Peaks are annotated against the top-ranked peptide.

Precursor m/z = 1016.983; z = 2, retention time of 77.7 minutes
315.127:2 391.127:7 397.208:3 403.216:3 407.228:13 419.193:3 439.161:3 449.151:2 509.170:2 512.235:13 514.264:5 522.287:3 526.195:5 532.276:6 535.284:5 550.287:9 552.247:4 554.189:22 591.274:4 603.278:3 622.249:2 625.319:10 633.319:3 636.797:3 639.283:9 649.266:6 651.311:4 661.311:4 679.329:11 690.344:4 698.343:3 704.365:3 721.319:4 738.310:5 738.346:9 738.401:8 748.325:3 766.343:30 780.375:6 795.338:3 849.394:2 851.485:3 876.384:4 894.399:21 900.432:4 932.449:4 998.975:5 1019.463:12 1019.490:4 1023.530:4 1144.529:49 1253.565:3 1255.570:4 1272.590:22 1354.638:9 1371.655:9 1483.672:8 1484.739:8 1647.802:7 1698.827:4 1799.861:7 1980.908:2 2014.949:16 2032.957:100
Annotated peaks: y3+ = 397.208, b4-H2O+ = 419.193, y4+ = 512.235, a5+ = 522.287, b5-H2O+ = 532.276, b5+ = 550.287, y5+ = 625.319, b6-H2O+ = 661.311, b6+ = 679.329, y6+ = 738.401, b7+ = 780.375, y15++ = 849.394, y7+ = 851.485, y9+ = 1023.530, y11+ = 1253.565, y12+ = 1354.638, y13+ = 1483.672, precursor+ = 2032.957
Match: FSTTLETDDGDILLDYSK 0.99
Bonds covered: 10 of 17
Observed mass: 2031.951 Da
Residues whose order the peaks leave open: F1-T3, T4-L5, G10-D11, Y16-K18

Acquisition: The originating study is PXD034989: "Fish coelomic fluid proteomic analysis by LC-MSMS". Enzymatic digestion was performed using trypsin. The instrument was timsTOF Pro.